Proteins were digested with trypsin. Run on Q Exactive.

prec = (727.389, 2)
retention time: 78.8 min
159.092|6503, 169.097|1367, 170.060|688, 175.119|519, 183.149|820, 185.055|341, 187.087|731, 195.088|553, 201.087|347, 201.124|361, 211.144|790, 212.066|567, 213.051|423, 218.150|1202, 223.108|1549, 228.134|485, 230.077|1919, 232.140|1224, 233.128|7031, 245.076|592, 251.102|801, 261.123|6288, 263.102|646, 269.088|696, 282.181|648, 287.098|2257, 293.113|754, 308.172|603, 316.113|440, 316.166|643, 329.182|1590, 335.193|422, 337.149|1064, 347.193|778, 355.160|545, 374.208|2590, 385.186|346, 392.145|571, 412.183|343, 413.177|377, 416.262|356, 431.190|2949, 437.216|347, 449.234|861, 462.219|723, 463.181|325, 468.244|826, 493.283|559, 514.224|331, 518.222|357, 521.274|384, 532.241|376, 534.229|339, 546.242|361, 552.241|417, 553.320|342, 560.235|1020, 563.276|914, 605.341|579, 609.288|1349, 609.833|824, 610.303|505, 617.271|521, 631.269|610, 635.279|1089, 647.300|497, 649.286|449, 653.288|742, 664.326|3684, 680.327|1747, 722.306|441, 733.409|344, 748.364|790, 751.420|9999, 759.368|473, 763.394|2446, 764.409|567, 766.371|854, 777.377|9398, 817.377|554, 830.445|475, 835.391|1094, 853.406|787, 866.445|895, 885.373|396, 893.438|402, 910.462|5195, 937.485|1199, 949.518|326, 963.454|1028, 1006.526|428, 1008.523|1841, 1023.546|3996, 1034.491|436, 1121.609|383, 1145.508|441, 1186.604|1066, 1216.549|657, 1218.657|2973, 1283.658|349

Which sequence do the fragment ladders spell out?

A neutral mass of 1452.763 Da follows from the precursor at m/z 727.389 with charge 2+.

The y series is read from the C-terminus and starts from water plus a proton (19.018):
y ion 335.193: +316.175 = a stretch that the mass alone does not identify
y ion 449.234: +114.041 = N
y ion 563.276: +114.042 = N
y ion 664.326: +101.050 = T
y ion 763.394: +99.068 = V
y ion 910.462: +147.068 = F
y ion 1023.546: +113.084 = L/I
y ion 1186.604: +163.058 = Y
y ion 1283.658: +97.054 = P
Beyond the last y ion, up to the whole peptide (MH+): 170.11 = a mass that would fit A + V, or G + L/I

Partial sequence: <gap 170.11>PYLFVTNN<gap 316.175>. I and L are not distinguished.

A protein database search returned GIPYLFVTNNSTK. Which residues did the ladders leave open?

170.11 = GI (calculated 170.106)
316.175 = STK (calculated 316.175)
Total: 1452.761 Da calculated, 1452.763 Da from the precursor.

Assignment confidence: 0.99
Peak labels:
- 910.462: y8
- 1023.546: y9
- 664.326: y6
- 763.394: y7
- 1186.604: y10
- 563.276: y5
- 449.234: y4
- 647.300: y6-NH3
- 1006.526: y9-NH3
- 335.193: y3
- 893.438: y8-NH3
- 1283.658: y11
Probably mixed in: LGHEDTISYEAWPAFDEAK [z=3] - y2 218.150, b3 308.172, y3 347.193, b4 437.216, y4 462.219, b5 552.241, y5 609.288, b6 653.288, y6 680.327, b7 766.371, y7 777.377, b8 853.406, y8 963.454, y9 1034.491, b10 1145.508, b11 1216.549